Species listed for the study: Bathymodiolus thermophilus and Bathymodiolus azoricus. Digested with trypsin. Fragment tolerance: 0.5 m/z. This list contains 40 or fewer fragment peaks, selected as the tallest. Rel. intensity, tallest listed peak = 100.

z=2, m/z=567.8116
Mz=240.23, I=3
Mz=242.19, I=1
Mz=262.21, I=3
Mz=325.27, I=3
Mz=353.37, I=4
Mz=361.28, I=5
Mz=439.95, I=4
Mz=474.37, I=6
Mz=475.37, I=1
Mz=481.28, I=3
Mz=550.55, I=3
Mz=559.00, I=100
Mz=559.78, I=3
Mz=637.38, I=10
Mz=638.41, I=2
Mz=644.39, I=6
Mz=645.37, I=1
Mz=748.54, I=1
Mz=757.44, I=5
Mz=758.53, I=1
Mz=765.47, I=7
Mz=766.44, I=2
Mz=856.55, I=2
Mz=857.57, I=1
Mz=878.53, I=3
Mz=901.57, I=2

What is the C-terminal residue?
Lysine [K].

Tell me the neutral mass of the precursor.
Multiplying (m/z − 1.00728) by 2 gives a neutral mass of 1133.609 Da.

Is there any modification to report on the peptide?
No modification to report.

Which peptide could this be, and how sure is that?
{"QQIQYIVDK": "very high"}

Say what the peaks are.
* 240.23 = b2-17
* 262.21 = y2
* 353.37 = b3-17
* 361.28 = y3
* 439.95 = y7^2
* 474.37 = y4
* 475.37 = y4+i
* 481.28 = b4-17
* 559.00 = precursor-18^2
* 637.38 = y5
* 638.41 = y5+i
* 644.39 = b5-17
* 645.37 = b5-17+i
* 757.44 = b6-17
* 758.53 = b6-17+i
* 765.47 = y6
* 766.44 = y6+i
* 856.55 = b7-17
* 857.57 = b7-17+i
* 878.53 = y7

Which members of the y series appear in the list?
y2, y3, y4, y5, y6 and y7.

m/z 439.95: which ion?
The peak at m/z 439.95 belongs to y7^2, i.e. the last 7 residues (IQYIVDK), charge 2+.